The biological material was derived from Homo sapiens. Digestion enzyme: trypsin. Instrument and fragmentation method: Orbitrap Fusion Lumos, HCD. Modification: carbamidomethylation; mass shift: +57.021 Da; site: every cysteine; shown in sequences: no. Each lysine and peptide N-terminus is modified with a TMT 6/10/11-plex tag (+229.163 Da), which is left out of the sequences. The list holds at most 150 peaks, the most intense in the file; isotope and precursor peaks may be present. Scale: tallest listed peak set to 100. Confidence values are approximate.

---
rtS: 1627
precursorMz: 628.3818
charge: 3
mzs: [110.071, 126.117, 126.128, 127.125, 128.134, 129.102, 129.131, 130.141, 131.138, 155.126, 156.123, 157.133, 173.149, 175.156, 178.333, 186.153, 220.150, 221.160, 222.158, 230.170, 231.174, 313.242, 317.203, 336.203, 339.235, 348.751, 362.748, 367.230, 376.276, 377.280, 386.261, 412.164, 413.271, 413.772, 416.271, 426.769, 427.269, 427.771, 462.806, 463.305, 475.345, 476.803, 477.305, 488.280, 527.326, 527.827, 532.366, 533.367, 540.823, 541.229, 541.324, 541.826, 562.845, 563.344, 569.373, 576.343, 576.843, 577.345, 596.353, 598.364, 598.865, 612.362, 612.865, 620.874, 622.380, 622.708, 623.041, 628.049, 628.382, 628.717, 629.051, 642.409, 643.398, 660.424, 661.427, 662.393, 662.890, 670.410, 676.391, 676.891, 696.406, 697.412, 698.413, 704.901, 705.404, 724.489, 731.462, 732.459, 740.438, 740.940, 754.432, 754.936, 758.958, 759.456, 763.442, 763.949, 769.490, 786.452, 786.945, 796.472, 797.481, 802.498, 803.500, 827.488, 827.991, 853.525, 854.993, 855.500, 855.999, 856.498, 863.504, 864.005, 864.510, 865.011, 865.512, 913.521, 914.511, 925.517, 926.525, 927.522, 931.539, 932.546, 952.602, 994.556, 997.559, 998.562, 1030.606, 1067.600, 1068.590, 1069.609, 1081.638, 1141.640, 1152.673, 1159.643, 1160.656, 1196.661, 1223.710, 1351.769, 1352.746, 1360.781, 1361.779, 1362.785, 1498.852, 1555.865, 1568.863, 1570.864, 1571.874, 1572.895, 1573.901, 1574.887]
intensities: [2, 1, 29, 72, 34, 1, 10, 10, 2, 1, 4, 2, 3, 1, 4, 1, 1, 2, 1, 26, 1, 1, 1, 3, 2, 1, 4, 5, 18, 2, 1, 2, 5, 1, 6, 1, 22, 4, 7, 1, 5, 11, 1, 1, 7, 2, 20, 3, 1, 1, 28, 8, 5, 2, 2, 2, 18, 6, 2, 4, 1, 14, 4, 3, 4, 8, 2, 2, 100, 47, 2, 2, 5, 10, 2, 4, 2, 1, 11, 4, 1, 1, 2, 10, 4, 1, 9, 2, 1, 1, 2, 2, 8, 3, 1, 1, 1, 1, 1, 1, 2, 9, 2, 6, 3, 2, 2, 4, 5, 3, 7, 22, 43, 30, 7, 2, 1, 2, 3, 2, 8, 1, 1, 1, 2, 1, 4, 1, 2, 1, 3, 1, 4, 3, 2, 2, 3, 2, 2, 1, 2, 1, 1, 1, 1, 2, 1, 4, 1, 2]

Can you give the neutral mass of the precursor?
That works out to 1882.124 Da: (m/z − 1.00728) × 3.

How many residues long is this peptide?
Its length is 11 residues.

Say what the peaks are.
376.28 (y(1)), 475.35 (y(2)), 532.37 (y(3)), 660.42 (y(4)), 731.46 (y(5)), 802.50 (y(6)), 931.54 (y(7)), 1030.61 (y(8)), 1159.64 (y(9)), 758.96 (y(10)(2+)), 367.23 (b(1)), 724.49 (b(2)), 362.75 (b(2)(2+)), 853.53 (b(3)), 427.27 (b(3)(2+)), 952.60 (b(4)), 476.80 (b(4)(2+)), 1081.64 (b(5)), 541.32 (b(5)(2+)), 1152.67 (b(6)), 576.84 (b(6)(2+)), 1223.71 (b(7)), 612.36 (b(7)(2+)), 1351.77 (b(8)), 676.39 (b(8)(2+)), 704.90 (b(9)(2+)), 754.43 (b(10)(2+)), 643.40 (y(4)-NH3), 914.51 (y(7)-NH3), 1141.64 (y(9)-H2O), 339.24 (a(1)), 622.38 (prec-H2O(3+)), 622.71 (prec-NH3(3+)), 628.38 (prec(3+)), 110.07 (imm(H)), 230.17 (intact tag), 126.12 (tag reporter), 126.13 (tag reporter), 127.13 (tag reporter), 128.13 (tag reporter), 129.13 (tag reporter), 130.14 (tag reporter), 131.14 (tag reporter), 231.17 (intact tag isotope), 377.28 (y(1) isotope), 427.77 (b(3)(2+) isotope), 477.31 (b(4)(2+) isotope), 533.37 (y(3) isotope), 541.83 (b(5)(2+) isotope), 577.35 (b(6)(2+) isotope), 612.87 (b(7)(2+) isotope), 623.04 (prec-NH3(3+) isotope), 628.72 (prec(3+) isotope), 629.05 (prec(3+) 2nd isotope), 661.43 (y(4) isotope), 676.89 (b(8)(2+) isotope), 705.40 (b(9)(2+) isotope), 732.46 (y(5) isotope), 754.94 (b(10)(2+) isotope), 759.46 (y(10)(2+) isotope), 803.50 (y(6) isotope), 932.55 (y(7) isotope), 1160.66 (y(9) isotope)

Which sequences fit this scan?
HKEVEAAQGVK
Estimated confidence: 99%
Lower-ranked matches: none close

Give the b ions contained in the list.
b1, b2, b3, b4, b5, b6, b7, b8, b9 and b10.

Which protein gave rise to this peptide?
Eukaryotic translation initiation factor 5B (EIF5B, O60841), residues 922 to 932.

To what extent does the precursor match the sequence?
Theoretical m/z = 628.3821, thus error = -0.5 ppm.

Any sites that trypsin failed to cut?
Missed sites: 1, after K2.